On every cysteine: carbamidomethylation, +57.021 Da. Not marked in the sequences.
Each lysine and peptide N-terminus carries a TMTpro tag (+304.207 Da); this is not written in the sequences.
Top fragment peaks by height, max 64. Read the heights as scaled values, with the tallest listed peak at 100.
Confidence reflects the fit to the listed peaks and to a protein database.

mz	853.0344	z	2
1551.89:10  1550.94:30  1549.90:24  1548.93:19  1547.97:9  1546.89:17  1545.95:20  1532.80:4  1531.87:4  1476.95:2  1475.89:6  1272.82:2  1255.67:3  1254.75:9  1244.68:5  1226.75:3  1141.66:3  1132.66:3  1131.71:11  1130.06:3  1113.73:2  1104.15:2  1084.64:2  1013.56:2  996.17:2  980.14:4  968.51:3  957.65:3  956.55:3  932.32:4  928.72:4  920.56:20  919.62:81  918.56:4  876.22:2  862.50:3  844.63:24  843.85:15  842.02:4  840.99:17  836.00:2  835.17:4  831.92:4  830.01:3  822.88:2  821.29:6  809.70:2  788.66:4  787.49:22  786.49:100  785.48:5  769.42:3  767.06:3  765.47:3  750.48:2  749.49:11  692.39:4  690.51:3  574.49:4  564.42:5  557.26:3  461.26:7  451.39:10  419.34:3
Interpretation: RLPDGIGQLK
Assignment confidence: 0.99
Next best: -
Modifications: only the fixed ones
Calculated monoisotopic mass: 1704.0543 Da
Bonds covered: 8 of 9
Protein match: Protein scribble homolog (SCRIB, Q14160)
Measured neutral mass: 1704.054 Da
Annotation:
* 451.39 = y1
* 461.26 = b1
* 564.42 = y2
* 574.49 = b2
* 692.39 = y3
* 749.49 = y4
* 750.48 = y4 13C
* 769.42 = b4-NH3
* 786.49 = b4
* 787.49 = b4 13C
* 843.85 = precursor-H2O^2+
* 862.50 = y5
* 919.62 = y6
* 920.56 = y6 13C
* 956.55 = b6
* 1013.56 = b7
* 1131.71 = y8
* 1132.66 = y8 13C
* 1141.66 = b8
* 1244.68 = y9
* 1254.75 = b9
* 1255.67 = b9 13C

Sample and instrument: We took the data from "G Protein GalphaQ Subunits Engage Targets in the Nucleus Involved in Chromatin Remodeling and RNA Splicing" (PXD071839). The origin of the sample is Homo sapiens. Recorded for this sample: strain: HEK293A; material: cells; extract: streptavidin pulldown of biotinylated proteins; multiplexed conditions: Galphaq(Q209L)-TurboID, Galphaq(wild type)-TurboID, TurboID-CaaX control. The peptides come from proteins digested with trypsin. Mass spectrometer Orbitrap Fusion, fragmentation CID. Fragment masses are of low resolution, good to about 0.5 m/z.